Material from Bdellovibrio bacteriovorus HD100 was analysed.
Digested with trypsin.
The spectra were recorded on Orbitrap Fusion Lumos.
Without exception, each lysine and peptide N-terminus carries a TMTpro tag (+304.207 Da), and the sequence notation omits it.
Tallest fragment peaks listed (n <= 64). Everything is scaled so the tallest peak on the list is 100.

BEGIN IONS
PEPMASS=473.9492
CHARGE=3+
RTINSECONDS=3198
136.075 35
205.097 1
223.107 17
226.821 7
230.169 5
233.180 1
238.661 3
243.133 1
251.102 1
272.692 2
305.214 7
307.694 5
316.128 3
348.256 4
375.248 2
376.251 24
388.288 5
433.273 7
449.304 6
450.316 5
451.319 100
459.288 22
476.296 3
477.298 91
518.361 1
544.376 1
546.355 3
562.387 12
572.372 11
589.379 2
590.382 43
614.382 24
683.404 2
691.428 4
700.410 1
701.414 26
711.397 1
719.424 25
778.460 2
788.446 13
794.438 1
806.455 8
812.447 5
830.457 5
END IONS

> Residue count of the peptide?
Residue count: 7.

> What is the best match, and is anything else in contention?
ATIESYK (98%)

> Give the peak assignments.
136.075 -> imm(Y) | 223.107 -> int(SY-CO) | 243.133 -> int(IE) | 251.102 -> int(SY) | 305.214 -> whole tag | 307.694 -> y2 2+ | 348.256 -> a1 | 376.251 -> b1 | 449.304 -> a2 | 451.319 -> y1 | 459.288 -> b2-H2O | 477.298 -> b2 | 562.387 -> a3 | 572.372 -> b3-H2O | 590.382 -> b3 | 614.382 -> y2 | 683.404 -> y3-H2O | 691.428 -> a4 | 701.414 -> y3 | 719.424 -> b4 | 778.460 -> a5 | 788.446 -> b5-H2O | 806.455 -> b5 | 812.447 -> y4-H2O | 830.457 -> y4

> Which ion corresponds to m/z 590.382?
Identity of m/z 590.382: b3 - the first 3 residues (ATI), charge 1+.